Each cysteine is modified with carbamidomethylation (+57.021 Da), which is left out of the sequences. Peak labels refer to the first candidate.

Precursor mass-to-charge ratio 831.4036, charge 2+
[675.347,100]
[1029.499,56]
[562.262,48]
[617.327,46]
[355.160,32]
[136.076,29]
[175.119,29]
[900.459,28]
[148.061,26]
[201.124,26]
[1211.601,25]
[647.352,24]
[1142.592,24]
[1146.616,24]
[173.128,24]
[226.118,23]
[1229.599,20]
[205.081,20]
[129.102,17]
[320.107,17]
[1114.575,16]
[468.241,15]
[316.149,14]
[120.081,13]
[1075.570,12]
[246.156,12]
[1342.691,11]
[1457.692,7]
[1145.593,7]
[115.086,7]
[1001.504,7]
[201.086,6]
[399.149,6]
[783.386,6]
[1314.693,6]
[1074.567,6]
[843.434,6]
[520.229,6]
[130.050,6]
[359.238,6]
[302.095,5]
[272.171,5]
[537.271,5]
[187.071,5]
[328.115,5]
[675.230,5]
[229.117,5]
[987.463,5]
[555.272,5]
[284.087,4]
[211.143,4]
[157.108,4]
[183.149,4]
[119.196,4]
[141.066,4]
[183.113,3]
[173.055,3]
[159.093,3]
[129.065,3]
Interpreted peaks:
imm F 120.08
y1-H2O 130.05
y1 148.06
internal DG 173.06
internal LS-CO 173.13
internal LS-H2O 183.11
internal LP-CO 183.15
y2-H2O 187.07
internal LS 201.12
y2 205.08
internal LP 211.14
internal PQ 226.12
internal LD 229.12
y3-H2O 302.10
internal SLD 316.15
y3 320.11
internal PQE 355.16
y5 520.23
b4 562.26
a5 647.35
b5 675.35
b7 900.46
y9 987.46
a8 1001.50
b8 1029.50
b9 1142.59
b10-H2O 1211.60
b10 1229.60
b11 1342.69
Likeliest peptide: REFELPQELSLDGE
Confidence: weak
Next best: REFEIPQELSLDGE (weak)

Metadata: Organism: Microbacterium sp. Conditions of this sample: strain: HG3. Digestion was done with trypsin. MS/MS acquired on Q Exactive HF.